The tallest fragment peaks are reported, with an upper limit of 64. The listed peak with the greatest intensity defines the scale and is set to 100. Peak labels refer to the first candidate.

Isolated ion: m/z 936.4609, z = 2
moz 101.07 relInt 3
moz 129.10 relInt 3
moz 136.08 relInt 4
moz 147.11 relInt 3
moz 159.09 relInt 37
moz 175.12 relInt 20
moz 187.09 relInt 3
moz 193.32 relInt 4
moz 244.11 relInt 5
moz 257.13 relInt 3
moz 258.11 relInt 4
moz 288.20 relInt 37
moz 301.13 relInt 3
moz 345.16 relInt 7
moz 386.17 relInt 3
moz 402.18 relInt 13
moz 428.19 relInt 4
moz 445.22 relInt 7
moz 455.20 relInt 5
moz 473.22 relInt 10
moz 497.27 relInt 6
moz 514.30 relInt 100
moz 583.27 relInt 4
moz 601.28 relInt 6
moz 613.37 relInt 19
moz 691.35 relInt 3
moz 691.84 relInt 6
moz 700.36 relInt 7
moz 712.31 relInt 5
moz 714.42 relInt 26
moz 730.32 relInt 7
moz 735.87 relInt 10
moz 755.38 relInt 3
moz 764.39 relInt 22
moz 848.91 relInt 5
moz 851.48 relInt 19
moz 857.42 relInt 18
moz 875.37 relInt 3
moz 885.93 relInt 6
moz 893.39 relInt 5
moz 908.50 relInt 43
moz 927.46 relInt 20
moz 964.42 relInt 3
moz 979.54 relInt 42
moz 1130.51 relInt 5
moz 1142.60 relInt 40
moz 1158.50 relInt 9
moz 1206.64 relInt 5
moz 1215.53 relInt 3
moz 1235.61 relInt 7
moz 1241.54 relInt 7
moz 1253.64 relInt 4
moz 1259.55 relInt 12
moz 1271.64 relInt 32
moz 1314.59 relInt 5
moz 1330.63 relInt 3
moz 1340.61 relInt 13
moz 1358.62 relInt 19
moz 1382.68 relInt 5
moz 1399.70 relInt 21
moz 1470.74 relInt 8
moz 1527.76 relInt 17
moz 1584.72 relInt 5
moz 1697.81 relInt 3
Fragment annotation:
  101.07 immonium Q
  136.08 immonium Y
  159.09 immonium W
  175.12 y_1
  244.11 internal-GW
  257.13 internal-GAQ
  258.11 internal-QE
  288.20 y_2
  301.13 internal-GWG
  345.16 b_3
  386.17 internal-GAQE
  402.18 b_4
  445.22 a_5
  455.20 b_5-H2O
  473.22 b_5
  497.27 y_4-NH3
  514.30 y_4
  583.27 b_6-H2O
  601.28 b_6
  613.37 y_5
  691.35 y_12-H2O++
  691.84 y_12-NH3++
  700.36 y_12++
  712.31 b_7-H2O
  714.42 y_6
  730.32 b_7
  735.87 y_13++
  755.38 y_14-H2O++
  764.39 y_14++
  848.91 y_15-NH3++
  851.48 y_7
  857.42 y_15++
  875.37 b_8-H2O
  885.93 y_16++
  893.39 b_8
  908.50 y_8
  927.46 prec-H2O++
  964.42 b_9
  979.54 y_9
  1130.51 a_11
  1142.60 y_10
  1158.50 b_11
  1241.54 b_12-H2O
  1253.64 y_11-H2O
  1259.55 b_12
  1271.64 y_11
  1330.63 a_13
  1340.61 b_13-H2O
  1358.62 b_13
  1382.68 y_12-NH3
  1399.70 y_12
  1470.74 y_13
  1527.76 y_14
  1584.72 b_15
  1697.81 b_16
Candidate sequences:
#1 TGWGAQEYAGHTVPELR, probability 0.99
Precursor error: +5.9 ppm; Backbone bonds with an ion: 15 of 16; From protein: Transmembrane protease serine 11D (TMPRSS11D, O60235); Protein's organism: Homo sapiens

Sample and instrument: Source species: Homo sapiens. Recorded for this sample: material: saliva; clinical group: healthy. Precursors were fragmented using HCD.